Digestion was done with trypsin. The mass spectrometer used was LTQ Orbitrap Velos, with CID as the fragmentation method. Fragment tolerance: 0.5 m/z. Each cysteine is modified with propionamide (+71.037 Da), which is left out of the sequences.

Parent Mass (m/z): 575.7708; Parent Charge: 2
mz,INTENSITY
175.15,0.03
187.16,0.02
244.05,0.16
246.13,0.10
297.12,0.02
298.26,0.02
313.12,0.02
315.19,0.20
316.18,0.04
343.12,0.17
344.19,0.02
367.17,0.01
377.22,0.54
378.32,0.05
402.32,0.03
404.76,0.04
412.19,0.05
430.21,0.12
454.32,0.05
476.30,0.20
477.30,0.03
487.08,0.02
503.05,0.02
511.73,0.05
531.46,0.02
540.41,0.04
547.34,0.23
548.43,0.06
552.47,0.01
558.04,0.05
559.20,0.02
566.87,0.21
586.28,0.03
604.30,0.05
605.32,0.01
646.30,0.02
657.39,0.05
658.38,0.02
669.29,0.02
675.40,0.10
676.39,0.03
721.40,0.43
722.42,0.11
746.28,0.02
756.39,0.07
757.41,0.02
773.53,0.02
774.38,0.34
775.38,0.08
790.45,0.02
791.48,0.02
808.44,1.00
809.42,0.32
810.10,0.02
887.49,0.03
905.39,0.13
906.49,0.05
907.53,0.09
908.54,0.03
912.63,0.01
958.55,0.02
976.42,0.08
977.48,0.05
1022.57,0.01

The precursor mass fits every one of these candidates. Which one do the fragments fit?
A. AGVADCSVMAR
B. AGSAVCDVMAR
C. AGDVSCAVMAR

Option C. A count of matched b and y ions gives 11 for A, 11 for B and 21 for C.

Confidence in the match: very strong
Ion assignments:
808.44: y7+
377.22: y3+
721.40: y6+
774.38: b8+
809.42: y7+ iso1
547.34: y5+
566.87: prec-H2O++
476.30: y4+
315.19: a4+
343.12: b4+
244.05: b3+
905.39: b9+
430.21: b5+
722.42: y6+ iso1
246.13: y2+
675.40: b7+
907.53: y8+
976.42: b10+
775.38: b8+ iso1
756.39: b8-H2O+
548.43: y5+ iso1
604.30: b6+
412.19: b5-H2O+
657.39: b7-H2O+
906.49: b9+ iso1
511.73: y9++
378.32: y3+ iso1
977.48: b10+ iso1
454.32: y8++
540.41: y10++
404.76: y7++
477.30: y4+ iso1
908.54: y8+ iso1
887.49: b9-H2O+
586.28: b6-H2O+
175.15: y1+
402.32: a5+
676.39: b7+ iso1
958.55: b10-H2O+
658.38: b7-H2O+ iso1
790.45: y7-H2O+
757.41: b8-H2O+ iso1
605.32: b6+ iso1